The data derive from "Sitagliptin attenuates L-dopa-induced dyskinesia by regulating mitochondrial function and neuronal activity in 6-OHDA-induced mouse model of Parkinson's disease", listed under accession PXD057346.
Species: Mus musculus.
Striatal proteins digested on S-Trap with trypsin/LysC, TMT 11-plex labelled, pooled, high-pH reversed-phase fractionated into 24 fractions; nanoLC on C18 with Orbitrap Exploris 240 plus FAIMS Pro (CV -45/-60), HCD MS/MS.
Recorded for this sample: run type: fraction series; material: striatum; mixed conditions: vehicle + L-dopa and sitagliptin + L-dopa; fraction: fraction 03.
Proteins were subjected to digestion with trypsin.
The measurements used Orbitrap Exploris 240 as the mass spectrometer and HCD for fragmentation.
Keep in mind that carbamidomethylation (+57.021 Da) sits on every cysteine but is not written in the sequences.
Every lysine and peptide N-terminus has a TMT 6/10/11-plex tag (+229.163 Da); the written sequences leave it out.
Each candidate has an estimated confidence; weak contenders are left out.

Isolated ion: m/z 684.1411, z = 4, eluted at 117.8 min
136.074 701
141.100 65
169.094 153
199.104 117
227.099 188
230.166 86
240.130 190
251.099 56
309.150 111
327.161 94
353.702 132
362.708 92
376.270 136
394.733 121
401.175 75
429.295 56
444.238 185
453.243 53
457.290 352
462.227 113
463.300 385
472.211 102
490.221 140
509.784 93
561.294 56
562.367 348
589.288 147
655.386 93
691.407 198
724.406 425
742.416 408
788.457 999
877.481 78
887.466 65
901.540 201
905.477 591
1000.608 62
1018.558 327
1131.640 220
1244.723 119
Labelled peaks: 376.270 is y1 +K, 463.300 is y2 +S, 562.367 is y3 +V, 691.407 is y4 +E, 788.457 is y5 +P, 394.733 is y5^2, 901.540 is y6 +L, 1000.608 is y7 +V, 457.290 is b3 +AGV, 655.386 is b5 +PT, 742.416 is b6 +S, 905.477 is b7 +Y, 1018.558 is b8 +L, 1131.640 is b9 +L, 1244.723 is b10 +I, 724.406 is b6-18, 887.466 is b7-18, 429.295 is a3, 877.481 is a7, 141.100 is internal-PA-28, 169.094 is internal-PA, 199.104 is internal-PT, 227.099 is internal-PE, 240.130 is internal-PAA, 251.099 is internal-SY, 327.161 is internal-PAAS, 490.221 is internal-PAASY, 589.288 is internal-PAASYV, 136.074 is Y immonium, 230.166 is intact tag
Best match: AGVPTSYLLIPAASYVLPEVSK (99%)
PTMs: only the fixed ones
Molecular formula: C123[13C]8H211N25[15N]2O35
Theoretical neutral mass: 2732.5770 Da
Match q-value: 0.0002
Taxon: Mus musculus
Observed mass: 2732.535 Da
Order not fixed by the main ion series: A1-V3, P4-T5, P11-Y15